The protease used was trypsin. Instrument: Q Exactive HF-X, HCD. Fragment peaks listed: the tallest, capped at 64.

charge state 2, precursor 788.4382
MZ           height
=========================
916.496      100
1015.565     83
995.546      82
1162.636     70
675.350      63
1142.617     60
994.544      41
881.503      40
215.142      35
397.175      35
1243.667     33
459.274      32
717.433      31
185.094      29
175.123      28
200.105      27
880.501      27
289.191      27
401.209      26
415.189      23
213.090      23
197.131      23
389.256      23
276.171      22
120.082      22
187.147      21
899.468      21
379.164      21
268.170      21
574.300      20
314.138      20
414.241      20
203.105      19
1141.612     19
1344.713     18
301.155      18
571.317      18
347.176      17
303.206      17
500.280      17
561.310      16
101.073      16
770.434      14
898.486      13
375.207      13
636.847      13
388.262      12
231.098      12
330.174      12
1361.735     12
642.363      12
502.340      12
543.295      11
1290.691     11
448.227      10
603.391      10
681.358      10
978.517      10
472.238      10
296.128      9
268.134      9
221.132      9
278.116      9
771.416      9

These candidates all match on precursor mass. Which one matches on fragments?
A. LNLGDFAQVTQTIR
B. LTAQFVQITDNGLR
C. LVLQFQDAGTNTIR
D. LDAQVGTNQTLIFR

Result: B, LTAQFVQITDNGLR. Match counts for b and y ions: 2 for A, 11 for B, 1 for C and 0 for D.

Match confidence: very strong
Peaks accounted for: 101.073 = immonium Q, 120.082 = immonium F, 175.123 = y1, 187.147 = a2, 197.131 = b2-H2O, 200.105 = internal AQ, 215.142 = b2, 268.170 = b3-H2O, 301.155 = internal TAQ, 347.176 = internal AQF, 375.207 = internal QFV, 414.241 = b4, 448.227 = internal TAQF, 459.274 = y4, 543.295 = b5-H2O, 561.310 = b5, 574.300 = y5, 636.847 = y11-H2O^2, 642.363 = b6-H2O, 675.350 = y6, 770.434 = b7-H2O, 771.416 = b7-NH3, 898.486 = y8-H2O, 899.468 = y8-NH3, 916.496 = y8, 1015.565 = y9, 1162.636 = y10, 1290.691 = y11, 1344.713 = y12-NH3, 1361.735 = y12
Looks chimeric with: ETTTFNYNTLLTR, charge 2, m/z 787.41; its peaks: 231.098 = b2, 276.171 = y2, 389.256 = y3, 502.340 = y4, 603.391 = y5, 717.433 = y6, 880.501 = y7, 994.544 = y8, 1141.612 = y9